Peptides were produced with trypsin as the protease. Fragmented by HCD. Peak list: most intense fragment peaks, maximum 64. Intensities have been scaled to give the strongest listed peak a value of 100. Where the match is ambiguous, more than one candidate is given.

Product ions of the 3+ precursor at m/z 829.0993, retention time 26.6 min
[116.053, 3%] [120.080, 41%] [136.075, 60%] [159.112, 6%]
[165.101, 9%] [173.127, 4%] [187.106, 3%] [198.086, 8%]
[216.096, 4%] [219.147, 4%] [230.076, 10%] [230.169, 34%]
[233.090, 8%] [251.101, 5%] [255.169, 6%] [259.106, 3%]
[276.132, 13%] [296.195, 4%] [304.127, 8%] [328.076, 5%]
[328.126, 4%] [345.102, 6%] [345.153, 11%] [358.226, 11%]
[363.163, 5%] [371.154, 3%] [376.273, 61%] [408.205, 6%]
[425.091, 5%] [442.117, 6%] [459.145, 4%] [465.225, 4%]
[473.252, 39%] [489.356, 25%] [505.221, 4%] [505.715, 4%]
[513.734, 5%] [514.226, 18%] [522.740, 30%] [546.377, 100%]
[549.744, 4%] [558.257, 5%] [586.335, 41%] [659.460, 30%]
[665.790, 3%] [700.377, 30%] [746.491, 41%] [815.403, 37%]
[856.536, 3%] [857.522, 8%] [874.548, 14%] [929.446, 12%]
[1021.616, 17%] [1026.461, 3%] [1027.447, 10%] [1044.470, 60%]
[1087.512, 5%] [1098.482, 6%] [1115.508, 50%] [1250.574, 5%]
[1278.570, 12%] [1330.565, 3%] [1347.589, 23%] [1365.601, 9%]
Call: (tmt)-QDLNDNDAYSVFQSIGLK(tmt) [very strong]
Modifications: a TMT 6/10/11-plex tag on the N-terminus and a TMT 6/10/11-plex tag on K18
Chemical formula: C104[13C]8H175N25[15N]2O36
Precursor error: -5.7 ppm
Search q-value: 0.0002
Observed mass: 2484.276 Da
Residues whose order the peaks leave open: none
Marked peaks: y3 at 546.377, y1 at 376.273, b7 at 1044.470, imm Y at 136.075, b8 at 1115.508, y5 at 746.491, b3 at 586.335, imm F at 120.080, b2 at 473.252, b5 at 815.403, intact tag at 230.169, b4 at 700.377, y4 at 659.460, y2 at 489.356, b10-H2O at 1347.589, y7 at 1021.616, y6 at 874.548, FQ internal at 276.132, b6 at 929.446, b9 at 1278.570, b1 at 358.226, FQS-H2O internal at 345.153, b7-NH3 at 1027.447, ND internal at 230.076, b10 at 1365.601, QS-H2O internal at 198.086, y6-NH3 at 857.522, YS-H2O internal at 233.090, SV-CO internal at 159.112, b8-NH3 at 1098.482, DND internal at 345.102, a9 at 1250.574, YS internal at 251.101, a8 at 1087.512, FQS internal at 363.163, NDND internal at 459.145, QS internal at 216.096, y6-H2O at 856.536, SV internal at 187.106, b7-H2O at 1026.461